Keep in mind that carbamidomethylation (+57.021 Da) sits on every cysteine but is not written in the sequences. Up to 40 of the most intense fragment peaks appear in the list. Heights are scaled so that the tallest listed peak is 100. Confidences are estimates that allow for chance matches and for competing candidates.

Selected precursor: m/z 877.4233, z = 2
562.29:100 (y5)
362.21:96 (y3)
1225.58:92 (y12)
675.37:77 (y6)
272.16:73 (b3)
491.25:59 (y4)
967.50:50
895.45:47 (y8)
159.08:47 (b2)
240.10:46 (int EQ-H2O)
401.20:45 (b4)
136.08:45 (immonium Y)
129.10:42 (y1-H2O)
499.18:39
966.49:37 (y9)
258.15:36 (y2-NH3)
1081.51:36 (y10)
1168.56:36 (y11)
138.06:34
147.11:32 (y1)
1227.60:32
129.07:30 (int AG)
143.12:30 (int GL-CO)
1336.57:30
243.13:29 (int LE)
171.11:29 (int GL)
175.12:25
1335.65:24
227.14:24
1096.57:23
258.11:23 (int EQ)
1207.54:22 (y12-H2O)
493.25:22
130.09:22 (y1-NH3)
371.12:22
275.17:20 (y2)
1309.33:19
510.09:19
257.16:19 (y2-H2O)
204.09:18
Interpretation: TGLEQGSDAGYLAESQK (confidence 0.99)
Modified residues: none
Formula: C73H116N20O30
Calculated monoisotopic mass: 1752.8166 Da
Explained intensity: 75%
Source protein: Trifunctional enzyme subunit alpha, mitochondrial (HADHA, H0V6P1)

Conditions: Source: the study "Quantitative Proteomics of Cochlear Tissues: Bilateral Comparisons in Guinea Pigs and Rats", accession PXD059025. Organisms in this study: Rattus norvegicus and Cavia porcellus. Whole cochlea protein extraction, SDS-PAGE separation (about 90 µg protein), in-gel trypsin digestion of gel slices; nanoLC (UltiMate 3000) on Q Exactive Orbitrap, data-dependent top-10 MS/MS, label-free. Conditions of this sample: run type: fraction series; material: cochlea (whole tissue); health: healthy; extract: SDS-PAGE in-gel trypsin digest; fraction: gel slice 3. Enzyme: trypsin. Measured on Q Exactive (HCD).